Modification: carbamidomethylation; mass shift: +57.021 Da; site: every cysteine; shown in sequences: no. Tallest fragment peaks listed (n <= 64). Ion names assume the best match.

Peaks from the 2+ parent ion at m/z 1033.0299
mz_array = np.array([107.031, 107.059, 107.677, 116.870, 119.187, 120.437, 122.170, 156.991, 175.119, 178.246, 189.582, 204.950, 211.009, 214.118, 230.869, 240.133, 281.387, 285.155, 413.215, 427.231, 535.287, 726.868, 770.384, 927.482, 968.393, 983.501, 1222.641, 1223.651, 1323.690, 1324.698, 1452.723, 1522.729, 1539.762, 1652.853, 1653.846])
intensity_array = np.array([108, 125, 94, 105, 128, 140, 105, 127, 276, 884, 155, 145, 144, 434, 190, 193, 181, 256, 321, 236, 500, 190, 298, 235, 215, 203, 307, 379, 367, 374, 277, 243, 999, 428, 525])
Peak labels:
* 175.119 = y1
* 214.118 = b2
* 285.155 = b3
* 413.215 = b4
* 427.231 = int NAQI
* 726.868 = y12++
* 770.384 = y13++
* 983.501 = y17++
* 1222.641 = y10
* 1223.651 = y10 M+1
* 1323.690 = y11
* 1324.698 = y11 M+1
* 1452.723 = y12
* 1522.729 = y13-NH3
* 1539.762 = y13
* 1652.853 = y14
* 1653.846 = y14 M+1
Best match: VNAQISETNSIKEEYIAR
Certainty: 99%
Alternative assignments: none found
Modifications: none | Calculated mass: 2064.0487 Da | Precursor mass error: -1.7 ppm | Order not shown by the fragments: N9-A17

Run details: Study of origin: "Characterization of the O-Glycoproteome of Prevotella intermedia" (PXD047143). Taxon: Prevotella intermedia ATCC 25611 = DSM 20706. Conditions of this sample: strain: ATCC 25611. The proteins had been digested by trypsin. Run on Orbitrap Fusion Lumos.